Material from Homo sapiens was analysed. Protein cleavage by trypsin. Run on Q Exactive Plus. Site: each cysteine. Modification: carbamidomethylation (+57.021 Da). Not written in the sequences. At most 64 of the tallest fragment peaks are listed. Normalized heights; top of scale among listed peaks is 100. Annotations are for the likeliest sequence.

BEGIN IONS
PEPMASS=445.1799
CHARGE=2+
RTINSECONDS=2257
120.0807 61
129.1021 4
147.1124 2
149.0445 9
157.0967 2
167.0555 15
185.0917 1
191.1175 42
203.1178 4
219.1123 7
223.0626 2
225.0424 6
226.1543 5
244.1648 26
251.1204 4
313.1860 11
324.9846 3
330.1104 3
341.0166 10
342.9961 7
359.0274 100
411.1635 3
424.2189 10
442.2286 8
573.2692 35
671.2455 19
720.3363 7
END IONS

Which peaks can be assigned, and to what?
147.1124 y(1) +K; 244.1648 y(2) +P; 411.1635 y(3) +S[Phospho]; 671.2455 y(5) +ME; 219.1123 b(2) +AF; 129.1021 y(1)-H2O; 226.1543 y(2)-H2O; 313.1860 y(3)-H3PO4; 442.2286 y(4)-H3PO4; 573.2692 y(5)-H3PO4; 720.3363 y(6)-H3PO4; 191.1175 a(2); 120.0807 Imm-F

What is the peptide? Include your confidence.
* AFMES[Phospho]PK 0.99

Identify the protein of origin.
Proliferation marker protein Ki-67 (MKI67, P46013), residues 1675 to 1681.

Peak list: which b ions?
b2.